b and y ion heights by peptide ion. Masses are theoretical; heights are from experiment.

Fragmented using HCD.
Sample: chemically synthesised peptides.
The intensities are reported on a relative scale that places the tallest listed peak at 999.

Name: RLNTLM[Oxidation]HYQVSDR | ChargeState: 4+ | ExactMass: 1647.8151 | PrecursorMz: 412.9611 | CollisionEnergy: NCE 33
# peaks
- m/z 175.119 | int 629 | annotation y1
- m/z 270.192 | int 310 | annotation b2
- m/z 290.146 | int 140 | annotation y2
- m/z 349.180 | int 30 | annotation b8^3
- m/z 377.178 | int 999 | annotation y3
- m/z 384.235 | int 549 | annotation b3
- m/z 441.734 | int 80 | annotation b7^2
- m/z 452.717 | int 270 | annotation y7^2
- m/z 476.246 | int 420 | annotation y4
- m/z 485.283 | int 649 | annotation b4
- m/z 523.266 | int 120 | annotation b8^2
- m/z 526.235 | int 270 | annotation y8^2
- m/z 587.295 | int 220 | annotation b9^2
- m/z 598.367 | int 40 | annotation b5
- m/z 604.305 | int 330 | annotation y5
- m/z 633.301 | int 20 | annotation y10^2
- m/z 745.403 | int 40 | annotation b6
- m/z 767.368 | int 569 | annotation y6
- m/z 882.461 | int 30 | annotation b7
- m/z 904.427 | int 150 | annotation y7

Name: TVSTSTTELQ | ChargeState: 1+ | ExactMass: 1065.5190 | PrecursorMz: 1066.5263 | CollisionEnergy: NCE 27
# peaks
- m/z 147.076 | int 333 | annotation y1
- m/z 201.123 | int 311 | annotation b2
- m/z 260.160 | int 999 | annotation y2
- m/z 288.155 | int 200 | annotation b3
- m/z 389.203 | int 533 | annotation y3
- m/z 476.235 | int 333 | annotation b5
- m/z 490.251 | int 799 | annotation y4
- m/z 577.283 | int 333 | annotation b6
- m/z 591.298 | int 599 | annotation y5
- m/z 678.330 | int 666 | annotation y6
- m/z 779.378 | int 400 | annotation y7
- m/z 807.373 | int 910 | annotation b8
- m/z 866.410 | int 777 | annotation y8
- m/z 920.457 | int 555 | annotation b9

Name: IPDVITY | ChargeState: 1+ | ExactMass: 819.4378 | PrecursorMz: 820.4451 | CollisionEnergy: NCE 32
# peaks
- m/z 182.081 | int 10 | annotation y1
- m/z 211.144 | int 60 | annotation b2
- m/z 283.129 | int 60 | annotation y2
- m/z 326.171 | int 529 | annotation b3
- m/z 396.213 | int 10 | annotation y3
- m/z 425.239 | int 999 | annotation b4
- m/z 538.324 | int 180 | annotation b5
- m/z 639.371 | int 40 | annotation b6
- m/z 707.361 | int 40 | annotation y6

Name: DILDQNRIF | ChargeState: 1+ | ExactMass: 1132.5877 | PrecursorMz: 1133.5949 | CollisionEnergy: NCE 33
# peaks
- m/z 229.118 | int 120 | annotation b2
- m/z 279.170 | int 10 | annotation y2
- m/z 342.202 | int 70 | annotation b3
- m/z 435.271 | int 50 | annotation y3
- m/z 457.229 | int 70 | annotation b4
- m/z 549.314 | int 50 | annotation y4
- m/z 585.288 | int 30 | annotation b5
- m/z 677.373 | int 999 | annotation y5
- m/z 699.331 | int 30 | annotation b6
- m/z 792.400 | int 60 | annotation y6
- m/z 855.432 | int 320 | annotation b7
- m/z 905.484 | int 30 | annotation y7
- m/z 968.516 | int 100 | annotation b8
- m/z 1018.568 | int 500 | annotation y8

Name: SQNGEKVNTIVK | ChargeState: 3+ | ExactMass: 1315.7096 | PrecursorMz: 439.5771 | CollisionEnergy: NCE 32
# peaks
- m/z 147.113 | int 999 | annotation y1
- m/z 216.098 | int 699 | annotation b2
- m/z 246.181 | int 679 | annotation y2
- m/z 359.265 | int 120 | annotation y3
- m/z 372.188 | int 60 | annotation b7^2
- m/z 401.263 | int 170 | annotation y7^2
- m/z 429.209 | int 30 | annotation b8^2
- m/z 460.313 | int 140 | annotation y4
- m/z 465.785 | int 20 | annotation y8^2
- m/z 494.295 | int 400 | annotation y9^2
- m/z 516.205 | int 30 | annotation b5
- m/z 536.275 | int 90 | annotation b10^2
- m/z 551.317 | int 480 | annotation y10^2
- m/z 574.356 | int 380 | annotation y5
- m/z 644.300 | int 10 | annotation b6
- m/z 673.424 | int 390 | annotation y6
- m/z 743.368 | int 220 | annotation b7
- m/z 801.519 | int 200 | annotation y7
- m/z 930.562 | int 30 | annotation y8
- m/z 958.459 | int 30 | annotation b9
- m/z 987.583 | int 20 | annotation y9

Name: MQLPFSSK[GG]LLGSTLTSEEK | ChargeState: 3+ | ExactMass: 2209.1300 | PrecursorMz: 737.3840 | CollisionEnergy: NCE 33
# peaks
- m/z 147.113 | int 50 | annotation y1
- m/z 260.106 | int 999 | annotation b2
- m/z 276.155 | int 60 | annotation y2
- m/z 373.190 | int 210 | annotation b3
- m/z 405.198 | int 30 | annotation y3
- m/z 492.230 | int 130 | annotation y4
- m/z 593.278 | int 160 | annotation y5
- m/z 617.312 | int 20 | annotation b5
- m/z 706.362 | int 100 | annotation y6
- m/z 710.388 | int 20 | annotation y12^2
- m/z 797.420 | int 50 | annotation y14^2
- m/z 807.409 | int 80 | annotation y7
- m/z 894.441 | int 110 | annotation y8
- m/z 919.481 | int 390 | annotation y16^2
- m/z 951.463 | int 589 | annotation y9
- m/z 967.998 | int 20 | annotation b17^2
- m/z 976.023 | int 120 | annotation y17^2
- m/z 1033.514 | int 30 | annotation b8
- m/z 1064.547 | int 320 | annotation y10
- m/z 1146.598 | int 30 | annotation b9
- m/z 1177.631 | int 150 | annotation y11
- m/z 1419.769 | int 40 | annotation y12
- m/z 1506.801 | int 30 | annotation y13
- m/z 1593.833 | int 30 | annotation y14

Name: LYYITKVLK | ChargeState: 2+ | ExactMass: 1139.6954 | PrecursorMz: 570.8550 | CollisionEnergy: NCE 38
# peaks
- m/z 147.113 | int 324 | annotation y1
- m/z 260.197 | int 270 | annotation y2
- m/z 277.155 | int 999 | annotation b2
- m/z 351.250 | int 54 | annotation y6^2
- m/z 359.265 | int 324 | annotation y3
- m/z 432.781 | int 54 | annotation y7^2
- m/z 440.218 | int 243 | annotation b3
- m/z 487.360 | int 270 | annotation y4
- m/z 588.408 | int 783 | annotation y5
- m/z 701.492 | int 621 | annotation y6
- m/z 864.555 | int 756 | annotation y7
- m/z 881.513 | int 108 | annotation b7
- m/z 1027.619 | int 216 | annotation y8

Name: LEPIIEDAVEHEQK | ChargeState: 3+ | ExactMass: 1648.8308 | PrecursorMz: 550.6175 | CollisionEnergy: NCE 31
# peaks
- m/z 147.113 | int 250 | annotation y1
- m/z 243.134 | int 599 | annotation b2
- m/z 275.171 | int 70 | annotation y2
- m/z 404.214 | int 80 | annotation y3
- m/z 420.714 | int 70 | annotation y7^2
- m/z 453.271 | int 80 | annotation b4
- m/z 478.228 | int 80 | annotation y8^2
- m/z 541.273 | int 210 | annotation y4
- m/z 542.749 | int 150 | annotation y9^2
- m/z 599.291 | int 719 | annotation y10^2
- m/z 655.833 | int 220 | annotation y11^2
- m/z 670.315 | int 190 | annotation y5
- m/z 704.359 | int 999 | annotation y12^2
- m/z 769.384 | int 100 | annotation y6
- m/z 840.421 | int 130 | annotation y7
- m/z 955.448 | int 250 | annotation y8
- m/z 1084.491 | int 350 | annotation y9
- m/z 1197.575 | int 300 | annotation y10

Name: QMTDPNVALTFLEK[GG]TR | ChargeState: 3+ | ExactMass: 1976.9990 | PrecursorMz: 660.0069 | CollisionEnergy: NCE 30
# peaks
- m/z 175.119 | int 110 | annotation y1
- m/z 260.106 | int 80 | annotation b2
- m/z 276.167 | int 170 | annotation y2
- m/z 324.177 | int 20 | annotation y4^2
- m/z 361.154 | int 30 | annotation b3
- m/z 380.719 | int 120 | annotation y5^2
- m/z 454.253 | int 120 | annotation y6^2
- m/z 476.181 | int 70 | annotation b4
- m/z 504.777 | int 100 | annotation y7^2
- m/z 518.305 | int 290 | annotation y3
- m/z 561.319 | int 80 | annotation y8^2
- m/z 573.234 | int 30 | annotation b5
- m/z 596.838 | int 40 | annotation y9^2
- m/z 646.372 | int 30 | annotation y10^2
- m/z 647.347 | int 999 | annotation y4
- m/z 687.277 | int 450 | annotation b6
- m/z 703.394 | int 20 | annotation y11^2
- m/z 751.920 | int 500 | annotation y12^2
- m/z 760.431 | int 929 | annotation y5
- m/z 786.345 | int 200 | annotation b7
- m/z 809.433 | int 40 | annotation y13^2
- m/z 857.382 | int 270 | annotation b8
- m/z 859.957 | int 30 | annotation y14^2
- m/z 907.500 | int 809 | annotation y6
- m/z 970.466 | int 60 | annotation b9
- m/z 1008.547 | int 969 | annotation y7
- m/z 1071.514 | int 30 | annotation b10
- m/z 1121.631 | int 430 | annotation y8
- m/z 1192.668 | int 290 | annotation y9
- m/z 1218.582 | int 10 | annotation b11
- m/z 1291.737 | int 30 | annotation y10

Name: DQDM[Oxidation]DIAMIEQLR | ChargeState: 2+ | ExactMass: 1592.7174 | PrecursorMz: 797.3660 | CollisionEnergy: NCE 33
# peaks
- m/z 175.119 | int 200 | annotation y1
- m/z 244.093 | int 180 | annotation b2
- m/z 288.203 | int 70 | annotation y2
- m/z 359.120 | int 170 | annotation b3
- m/z 416.262 | int 140 | annotation y3
- m/z 506.155 | int 60 | annotation b4
- m/z 545.304 | int 290 | annotation y4
- m/z 621.182 | int 120 | annotation b5
- m/z 658.388 | int 270 | annotation y5
- m/z 734.266 | int 30 | annotation b6
- m/z 789.429 | int 400 | annotation y6
- m/z 805.303 | int 20 | annotation b7
- m/z 860.466 | int 999 | annotation y7
- m/z 973.550 | int 240 | annotation y8
- m/z 1088.577 | int 230 | annotation y9
- m/z 1235.612 | int 50 | annotation y10
- m/z 1350.639 | int 90 | annotation y11

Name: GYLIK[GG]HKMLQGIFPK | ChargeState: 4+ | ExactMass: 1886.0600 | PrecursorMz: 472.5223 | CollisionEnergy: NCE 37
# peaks
- m/z 147.113 | int 440 | annotation y1
- m/z 221.092 | int 240 | annotation b2
- m/z 244.166 | int 999 | annotation y2
- m/z 334.176 | int 120 | annotation b3
- m/z 391.234 | int 390 | annotation y3
- m/z 504.318 | int 50 | annotation y4
- m/z 531.312 | int 40 | annotation y9^2
- m/z 543.300 | int 40 | annotation b8^2
- m/z 561.340 | int 160 | annotation y5
- m/z 599.842 | int 130 | annotation y10^2
- m/z 689.398 | int 80 | annotation y6
- m/z 720.911 | int 60 | annotation y11^2
- m/z 802.482 | int 40 | annotation y7
- m/z 933.523 | int 50 | annotation y8
- m/z 1061.618 | int 40 | annotation y9
- m/z 1198.677 | int 30 | annotation y10

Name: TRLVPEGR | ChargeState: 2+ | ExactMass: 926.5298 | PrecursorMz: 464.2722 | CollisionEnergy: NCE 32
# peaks
- m/z 175.119 | int 180 | annotation y1
- m/z 229.622 | int 20 | annotation y4^2
- m/z 232.140 | int 999 | annotation y2
- m/z 258.156 | int 150 | annotation b2
- m/z 284.184 | int 20 | annotation b5^2
- m/z 361.183 | int 20 | annotation y3
- m/z 371.240 | int 80 | annotation b3
- m/z 413.748 | int 90 | annotation y7^2
- m/z 458.236 | int 679 | annotation y4
- m/z 470.309 | int 400 | annotation b4
- m/z 557.304 | int 230 | annotation y5
- m/z 567.361 | int 20 | annotation b5
- m/z 670.388 | int 519 | annotation y6
- m/z 696.404 | int 579 | annotation b6
- m/z 753.425 | int 110 | annotation b7

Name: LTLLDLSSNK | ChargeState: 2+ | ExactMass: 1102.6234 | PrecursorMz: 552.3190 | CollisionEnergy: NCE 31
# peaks
- m/z 215.139 | int 779 | annotation b2
- m/z 261.156 | int 80 | annotation y2
- m/z 328.223 | int 100 | annotation b3
- m/z 348.188 | int 120 | annotation y3
- m/z 435.220 | int 170 | annotation y4
- m/z 548.304 | int 320 | annotation y5
- m/z 663.331 | int 509 | annotation y6
- m/z 776.415 | int 769 | annotation y7
- m/z 889.499 | int 999 | annotation y8
- m/z 990.547 | int 240 | annotation y9

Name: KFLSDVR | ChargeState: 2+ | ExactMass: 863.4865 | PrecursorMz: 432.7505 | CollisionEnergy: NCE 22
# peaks
- m/z 175.119 | int 23 | annotation y1
- m/z 274.187 | int 999 | annotation y2
- m/z 276.171 | int 81 | annotation b2
- m/z 389.255 | int 35 | annotation b3
- m/z 476.246 | int 128 | annotation y4
- m/z 589.330 | int 476 | annotation y5
- m/z 591.314 | int 639 | annotation b5
- m/z 736.399 | int 709 | annotation y6